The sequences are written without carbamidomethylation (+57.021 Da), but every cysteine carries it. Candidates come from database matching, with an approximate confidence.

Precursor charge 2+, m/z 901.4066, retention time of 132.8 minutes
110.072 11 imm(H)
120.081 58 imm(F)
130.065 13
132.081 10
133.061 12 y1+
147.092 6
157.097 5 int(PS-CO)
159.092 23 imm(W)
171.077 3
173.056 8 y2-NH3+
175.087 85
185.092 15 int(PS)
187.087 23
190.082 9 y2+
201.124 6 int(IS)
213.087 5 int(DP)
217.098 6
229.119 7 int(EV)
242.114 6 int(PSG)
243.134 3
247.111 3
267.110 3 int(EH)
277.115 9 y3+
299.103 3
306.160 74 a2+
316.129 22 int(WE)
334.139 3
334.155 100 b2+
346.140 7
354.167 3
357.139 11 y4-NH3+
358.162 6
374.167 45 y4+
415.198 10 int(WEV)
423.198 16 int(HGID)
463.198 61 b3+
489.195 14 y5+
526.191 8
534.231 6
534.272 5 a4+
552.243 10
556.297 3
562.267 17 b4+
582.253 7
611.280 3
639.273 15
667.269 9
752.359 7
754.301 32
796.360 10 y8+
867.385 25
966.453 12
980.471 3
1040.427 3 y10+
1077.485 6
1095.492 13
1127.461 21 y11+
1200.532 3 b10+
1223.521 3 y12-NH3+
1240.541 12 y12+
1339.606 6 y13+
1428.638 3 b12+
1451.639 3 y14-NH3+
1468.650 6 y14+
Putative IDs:
* FWEVISDEHGIDPSGN (0.99)
Precursor error: +1.7 ppm | Intensity explained: 65% | Backbone bonds with an ion: 12 of 15 | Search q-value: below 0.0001 | From protein: Tubulin beta-3 chain (TUBB3, Q13509) | Residues: 20-35 | Taxon: Homo sapiens | Cleavage: one end was not made by the enzyme

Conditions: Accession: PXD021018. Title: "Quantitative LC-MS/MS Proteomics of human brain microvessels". The sample was obtained from Homo sapiens. Digested with trypsin. The instrument in this experiment was Q Exactive HF; ions were fragmented by HCD.